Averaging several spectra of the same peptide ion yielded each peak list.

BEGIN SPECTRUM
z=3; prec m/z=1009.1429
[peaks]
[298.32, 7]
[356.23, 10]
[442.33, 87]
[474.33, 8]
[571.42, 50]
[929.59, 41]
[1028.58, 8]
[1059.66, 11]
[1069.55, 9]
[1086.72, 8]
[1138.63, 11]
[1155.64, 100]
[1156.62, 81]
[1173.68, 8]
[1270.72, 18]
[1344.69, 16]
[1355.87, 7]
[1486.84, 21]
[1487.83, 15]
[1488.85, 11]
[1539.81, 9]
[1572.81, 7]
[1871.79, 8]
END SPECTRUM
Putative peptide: AVQGC[Carbamidomethyl]QGVFHTASPVTDDPEQMVEPAVR [90%]
Calculated mass: 3024.4070 Da | Residues whose order the peaks leave open: A1-G4, C5-F9, H10-V15, T16-D17, P19-E20, Q21-V23, P25-R28
What each peak is: y4 = 442.33 | y5 = 571.42 | y8 = 929.59 | y10 = 1155.64 | y11 = 1270.72 | y13 = 1486.84 | b4 = 356.23 | b9²⁺ = 474.33 | b15 = 1539.81 | y10-NH3 = 1138.63 | y10+i = 1156.62 | y13+i = 1487.83

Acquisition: The sample was taken from Zea mays. Fragmentation: HCD. The fragment scans are low resolution (about ±0.5 m/z).